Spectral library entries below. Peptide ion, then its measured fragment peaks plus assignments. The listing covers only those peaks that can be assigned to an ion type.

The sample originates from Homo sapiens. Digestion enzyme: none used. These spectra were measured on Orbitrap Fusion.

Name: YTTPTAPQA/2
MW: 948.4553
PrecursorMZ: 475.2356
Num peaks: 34
84.04 23 imm(Q-NH3)
90.05 19 y1
101.07 12 imm(Q)
136.08 41 imm(Y)
155.08 8 int(TA-H2O)
169.10 5 int(AP)
173.09 4 int(TA)
198.12 12 int(PQ-CO)
200.10 16 y2-H2O
201.09 12 y2-NH3
218.11 12 y2
226.12 73 int(PQ)
237.12 14 a2
247.11 24 b2-H2O
252.13 19 int(PTA-H2O)
265.12 19 b2
270.15 11 int(PTA)
297.16 5 y3-H2O
298.14 50 y3-NH3
315.17 100 y3
348.16 27 b3-H2O
371.19 4 int(TPTA)
386.20 13 y4
466.23 6 p-H2O²⁺
495.26 5 int(PTAPQ)
546.26 5 b5-H2O
564.27 9 b5
584.30 32 y6
607.31 6 a6
617.29 67 b6-H2O
635.30 88 b6
685.35 25 y7
732.36 6 b7
860.42 64 b8
Probability: 99%

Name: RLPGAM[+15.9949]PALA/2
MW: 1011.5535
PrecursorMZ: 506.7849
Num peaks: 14
86.10 49 imm(L/I)
203.14 8 y2
270.19 5 b2
370.20 7 b7²⁺
371.23 9 y4
467.31 4 a5
495.30 32 b5
498.28 4 p-NH3²⁺
578.34 8 b6-CH4SO
642.34 100 b6
746.43 5 b8-CH4SO
782.43 6 a8
810.43 81 b8
923.51 96 b9
Probability: 98%

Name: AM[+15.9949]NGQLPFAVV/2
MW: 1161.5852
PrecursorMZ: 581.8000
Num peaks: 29
84.04 3 imm(Q-NH3)
86.10 10 imm(L/I)
101.07 2 imm(Q)
118.09 3 y1
120.08 6 imm(F)
143.12 3 int(AV-CO)
171.11 2 int(AV)
217.15 8 y2
219.08 3 b2
300.13 2 int(NGQ)
316.17 8 int(PFA)
319.11 2 int(M[+15.9949]NG)
390.14 2 b4
413.22 2 int(NGQL)
415.23 5 int(PFAV)
501.18 3 b5-NH3
518.20 10 b5
532.31 23 y5
567.29 4 b6-CH4SO
613.28 5 b6-H2O
614.26 9 b6-NH3
631.29 34 b6
645.40 7 y6
728.34 9 b7
875.41 9 b8
928.44 4 b9-H2O
929.42 7 b9-NH3
946.44 100 b9
1045.52 75 b10
Probability: 99%

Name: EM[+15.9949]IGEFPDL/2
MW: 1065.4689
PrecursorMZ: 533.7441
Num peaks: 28
84.04 3 imm(E-H2O)
86.10 68 imm(L/I)
102.06 7 a1
120.08 20 imm(F)
132.10 33 y1
187.07 5 int(GE)
213.09 46 b2-CH4SO
247.13 10 y2
259.08 30 b2-H2O
277.09 14 b2
300.16 11 int(IGE)
326.17 9 y3-H2O
334.14 7 int(GEF)
344.19 79 y3
372.16 17 b3-H2O
390.18 11 b3
429.19 11 b4-H2O
447.23 5 int(IGEF)
473.24 5 y4-H2O
491.25 26 y4
558.23 16 b5-H2O
576.24 29 b5
659.31 12 y6-H2O
695.31 6 a6
705.30 13 b6-H2O
723.31 100 b6
935.39 50 b8
1066.49 54 p
Probability: 99%